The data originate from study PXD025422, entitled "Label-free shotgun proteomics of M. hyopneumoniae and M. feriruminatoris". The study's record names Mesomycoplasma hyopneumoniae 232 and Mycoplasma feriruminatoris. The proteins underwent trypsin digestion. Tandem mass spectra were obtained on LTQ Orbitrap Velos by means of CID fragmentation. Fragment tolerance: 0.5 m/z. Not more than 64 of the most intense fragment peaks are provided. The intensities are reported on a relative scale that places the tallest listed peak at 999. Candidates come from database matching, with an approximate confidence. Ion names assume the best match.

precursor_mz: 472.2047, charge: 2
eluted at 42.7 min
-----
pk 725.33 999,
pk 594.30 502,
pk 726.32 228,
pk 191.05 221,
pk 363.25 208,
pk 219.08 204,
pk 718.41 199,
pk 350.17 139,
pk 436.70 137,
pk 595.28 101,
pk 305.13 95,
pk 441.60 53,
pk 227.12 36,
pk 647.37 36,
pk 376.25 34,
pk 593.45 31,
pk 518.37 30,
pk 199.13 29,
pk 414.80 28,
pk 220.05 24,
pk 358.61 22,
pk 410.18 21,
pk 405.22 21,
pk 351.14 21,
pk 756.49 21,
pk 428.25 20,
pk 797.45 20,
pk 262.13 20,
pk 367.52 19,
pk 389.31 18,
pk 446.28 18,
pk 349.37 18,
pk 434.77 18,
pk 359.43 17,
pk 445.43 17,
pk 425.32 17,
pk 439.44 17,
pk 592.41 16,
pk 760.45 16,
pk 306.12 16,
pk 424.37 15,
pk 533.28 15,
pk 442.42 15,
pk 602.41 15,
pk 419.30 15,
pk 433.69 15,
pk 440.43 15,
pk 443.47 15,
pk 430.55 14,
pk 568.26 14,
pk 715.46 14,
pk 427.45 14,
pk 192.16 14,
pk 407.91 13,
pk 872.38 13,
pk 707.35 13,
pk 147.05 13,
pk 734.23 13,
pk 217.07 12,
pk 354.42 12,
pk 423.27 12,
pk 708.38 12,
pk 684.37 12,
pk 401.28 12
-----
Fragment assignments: 376.25 = y(3) +NDK | 594.30 = y(5) +MS | 725.33 = y(6) +M | 363.25 = y(6)²⁺ | 436.70 = y(7)²⁺ +F | 219.08 = b(2) +AF | 350.17 = b(3) +M | 191.05 = a(2) | 351.14 = b(3) 13C | 595.28 = y(5) 13C | 726.32 = y(6) 13C
Candidate peptides:
#1 AFMMSNDK (secure)
Precursor mass error: +1.0 ppm | Matched intensity: 69% | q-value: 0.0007 | Source protein: Uncharacterized protein (mhp275, Q601C7) | Neutral mass: 942.395 Da